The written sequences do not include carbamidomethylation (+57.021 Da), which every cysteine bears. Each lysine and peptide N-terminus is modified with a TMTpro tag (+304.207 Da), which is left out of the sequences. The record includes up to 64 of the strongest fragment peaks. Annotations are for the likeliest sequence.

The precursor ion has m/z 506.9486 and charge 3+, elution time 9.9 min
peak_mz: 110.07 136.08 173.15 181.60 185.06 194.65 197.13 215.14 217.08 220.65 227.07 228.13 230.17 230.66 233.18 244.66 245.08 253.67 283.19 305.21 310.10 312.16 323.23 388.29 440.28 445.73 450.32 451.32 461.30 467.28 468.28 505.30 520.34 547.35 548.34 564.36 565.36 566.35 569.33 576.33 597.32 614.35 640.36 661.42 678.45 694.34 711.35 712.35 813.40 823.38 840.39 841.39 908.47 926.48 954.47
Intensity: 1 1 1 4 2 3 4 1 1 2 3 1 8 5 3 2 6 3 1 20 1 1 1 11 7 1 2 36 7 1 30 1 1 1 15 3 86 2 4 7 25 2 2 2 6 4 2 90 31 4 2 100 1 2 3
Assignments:
* 451.32 = y1 +K
* 565.36 = y2 +N
* 283.19 = y2(2+)
* 678.45 = y3 +I
* 468.28 = b1 +Y
* 597.32 = b2 +E
* 712.35 = b3 +D
* 841.39 = b4 +E
* 954.47 = b5 +I
* 547.35 = y2-H2O
* 548.34 = y2-NH3
* 661.42 = y3-NH3
* 694.34 = b3-H2O
* 823.38 = b4-H2O
* 440.28 = a1
* 569.33 = a2
* 813.40 = a4
* 926.48 = a5
* 217.08 = internal ED-CO
* 227.07 = internal ED-H2O
* 228.13 = internal IN
* 245.08 = internal ED
* 136.08 = immonium Y
* 305.21 = tag ion
Top candidate: YEDEINK
Probability correct: 0.99
Other candidates: nothing close
Formula: C55[13C]14H109N11[15N]4O22
Calculated mass: 1517.8223 Da
Mass error: +1.1 ppm
Matched intensity: 85%
Bonds covered: 6 of 6
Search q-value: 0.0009
Measured neutral mass: 1517.824 Da

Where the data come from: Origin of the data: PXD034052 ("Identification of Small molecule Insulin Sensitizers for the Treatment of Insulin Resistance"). Derived from Mus musculus. Conditions of this sample: multiplex: pooled TMTpro-16plex channels of mixed experimental conditions. Proteolysis: trypsin. Instrument used: Orbitrap Eclipse. Fragmentation used: HCD.